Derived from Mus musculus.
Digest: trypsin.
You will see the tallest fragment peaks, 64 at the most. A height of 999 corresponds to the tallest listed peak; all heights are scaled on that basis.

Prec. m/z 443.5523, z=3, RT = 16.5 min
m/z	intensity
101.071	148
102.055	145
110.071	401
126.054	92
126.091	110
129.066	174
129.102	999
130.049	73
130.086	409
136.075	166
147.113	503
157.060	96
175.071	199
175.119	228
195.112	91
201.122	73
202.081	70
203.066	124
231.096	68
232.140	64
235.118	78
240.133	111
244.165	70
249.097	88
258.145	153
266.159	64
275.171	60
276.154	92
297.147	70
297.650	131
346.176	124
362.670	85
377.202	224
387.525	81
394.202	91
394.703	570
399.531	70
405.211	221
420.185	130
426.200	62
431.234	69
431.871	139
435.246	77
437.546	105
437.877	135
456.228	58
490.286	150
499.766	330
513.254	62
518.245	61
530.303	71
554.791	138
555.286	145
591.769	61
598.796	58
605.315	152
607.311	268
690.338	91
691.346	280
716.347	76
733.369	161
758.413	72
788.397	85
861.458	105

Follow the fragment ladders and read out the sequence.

Precursor neutral mass is 1327.635 Da (m/z 443.5523, charge state 3+).

y series, read from the C-terminus, starting from water plus a proton (19.018):
y1 147.113: +128.095 = K
y2 276.154: +129.041 = E
y3 377.202: +101.048 = T
y4 490.286: +113.084 = L/I
y5 605.315: +115.029 = D
y6 733.369: +128.054 = Q
y7 861.458: +128.089 = K
Gap from the last y ion to MH+: 467.18 = a gap of unknown composition

Putting the steps together: (467.18 Da)KQDLTEK. This is not a full sequence. L is written for L/I.

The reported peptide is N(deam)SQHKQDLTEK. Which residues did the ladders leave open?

Gap 467.18 -> N(deam)SQH (467.176)
Its calculated mass is 1327.637 Da, and the precursor gives 1327.635.

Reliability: highly likely, 95%
Fragment matches:
y1: 147.113
y2: 276.154
y3: 377.202
y4: 490.286
y5: 605.315
y6: 733.369
y7: 861.458
y7++: 431.234
y8++: 499.766
y10++: 607.311
y10+++: 405.211
b2: 203.066
b6++: 362.670
b7++: 420.185
b10++: 591.769
y1-H2O: 129.102
y1-NH3: 130.086
y2-H2O: 258.145
y6-NH3: 716.347
y9-H2O++: 554.791
y9-NH3++: 555.286
y10-NH3++: 598.796
b9-H2O++: 518.245
a2: 175.071
prec-H2O+++: 437.546
prec-NH3+++: 437.877
internal TE: 231.096
internal HK: 266.159
immonium Q: 101.071
immonium E: 102.055
immonium H: 110.071